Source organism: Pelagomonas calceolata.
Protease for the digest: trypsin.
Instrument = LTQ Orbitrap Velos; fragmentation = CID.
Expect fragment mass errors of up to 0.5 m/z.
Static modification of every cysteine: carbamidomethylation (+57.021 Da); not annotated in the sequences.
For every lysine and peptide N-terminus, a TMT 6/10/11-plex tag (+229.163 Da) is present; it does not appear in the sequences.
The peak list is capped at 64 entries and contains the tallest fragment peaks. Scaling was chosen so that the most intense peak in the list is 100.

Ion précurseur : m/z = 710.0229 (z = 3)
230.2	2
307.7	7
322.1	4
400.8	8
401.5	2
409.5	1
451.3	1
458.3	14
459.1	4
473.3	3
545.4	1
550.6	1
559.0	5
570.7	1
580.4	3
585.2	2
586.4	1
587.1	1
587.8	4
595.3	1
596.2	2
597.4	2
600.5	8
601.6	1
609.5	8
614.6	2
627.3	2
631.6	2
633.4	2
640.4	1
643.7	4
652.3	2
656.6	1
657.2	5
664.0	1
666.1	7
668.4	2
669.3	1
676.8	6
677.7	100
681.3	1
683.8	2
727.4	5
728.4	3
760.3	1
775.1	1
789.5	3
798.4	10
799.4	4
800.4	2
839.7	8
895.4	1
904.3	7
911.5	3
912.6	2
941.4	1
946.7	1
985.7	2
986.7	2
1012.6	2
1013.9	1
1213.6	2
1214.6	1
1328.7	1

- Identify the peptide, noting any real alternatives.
  RIDADDSNTLAFEEFR, firm, 99%

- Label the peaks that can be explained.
  307.7 [b3^2], 322.1 [y2], 400.8 [b5^2], 458.3 [b6^2], 559.0 [b8^2], 580.4 [y4], 600.5 [b9-H2O^2], 609.5 [b9^2], 666.1 [b10^2], 668.4 [b4-NH3], 727.4 [y5], 728.4 [y5 iso1], 798.4 [y6], 799.4 [y6 iso1], 839.7 [b13^2], 911.5 [y7], 912.6 [y7 iso1], 1012.6 [y8], 1213.6 [y10], 1214.6 [y10 iso1], 1328.7 [y11]

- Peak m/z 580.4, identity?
  The signal at m/z 580.4 corresponds to y4, namely the last 4 residues (EEFR), charge 1+.

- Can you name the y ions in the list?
  y2, y4, y5, y6, y7, y8, y10 and y11.

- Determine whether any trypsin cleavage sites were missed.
  1, after R1.